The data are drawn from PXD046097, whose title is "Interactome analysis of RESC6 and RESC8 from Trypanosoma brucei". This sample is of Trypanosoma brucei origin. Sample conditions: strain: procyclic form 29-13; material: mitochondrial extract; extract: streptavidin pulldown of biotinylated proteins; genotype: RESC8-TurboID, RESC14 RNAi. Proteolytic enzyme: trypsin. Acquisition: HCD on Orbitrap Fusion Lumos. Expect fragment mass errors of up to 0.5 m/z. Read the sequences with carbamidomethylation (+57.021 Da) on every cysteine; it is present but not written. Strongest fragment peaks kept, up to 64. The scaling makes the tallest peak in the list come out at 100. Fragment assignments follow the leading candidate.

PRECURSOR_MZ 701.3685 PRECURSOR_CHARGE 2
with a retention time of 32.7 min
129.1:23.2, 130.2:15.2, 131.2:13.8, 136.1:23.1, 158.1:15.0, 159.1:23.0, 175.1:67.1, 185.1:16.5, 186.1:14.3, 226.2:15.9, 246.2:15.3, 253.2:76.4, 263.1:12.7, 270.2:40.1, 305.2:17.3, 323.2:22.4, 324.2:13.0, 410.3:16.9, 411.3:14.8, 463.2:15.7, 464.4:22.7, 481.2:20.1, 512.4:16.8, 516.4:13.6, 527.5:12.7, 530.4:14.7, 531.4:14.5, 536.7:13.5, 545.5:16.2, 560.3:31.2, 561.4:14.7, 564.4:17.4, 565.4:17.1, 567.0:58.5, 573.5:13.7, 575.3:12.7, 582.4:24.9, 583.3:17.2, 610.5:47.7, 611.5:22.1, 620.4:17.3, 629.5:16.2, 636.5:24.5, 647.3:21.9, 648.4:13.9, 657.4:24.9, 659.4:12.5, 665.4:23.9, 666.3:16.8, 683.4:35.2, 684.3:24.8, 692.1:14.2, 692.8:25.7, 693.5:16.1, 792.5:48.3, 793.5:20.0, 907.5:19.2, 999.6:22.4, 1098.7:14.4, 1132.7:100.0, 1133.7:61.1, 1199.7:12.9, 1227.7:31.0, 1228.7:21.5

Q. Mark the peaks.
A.
mz,ion
175.1,y1 +R
323.2,y6²⁺
792.5,y7 +F
907.5,y8 +D
1132.7,y10 +PQ
567.0,y10²⁺
270.2,b2 +IR
610.5,b5 +PQD
999.6,b9
1098.7,b10 +V
1227.7,b11 +E
253.2,b2-NH3
582.4,a5
1199.7,a11
611.5,b5+i
793.5,y7+i
1133.7,y10+i
1228.7,b11+i

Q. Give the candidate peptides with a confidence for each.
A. IRPQDFNGAVER (prob. 99%)

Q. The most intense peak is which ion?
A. You are looking at y10 at m/z 1132.7, which corresponds to the last 10 residues (PQDFNGAVER), charge 1+.

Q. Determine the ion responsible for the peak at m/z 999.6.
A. That peak, m/z 999.6, is b9: the first 9 residues (IRPQDFNGA), charge 1+.

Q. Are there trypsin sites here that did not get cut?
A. No.

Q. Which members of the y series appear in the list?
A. y1, y6, y7, y8 and y10.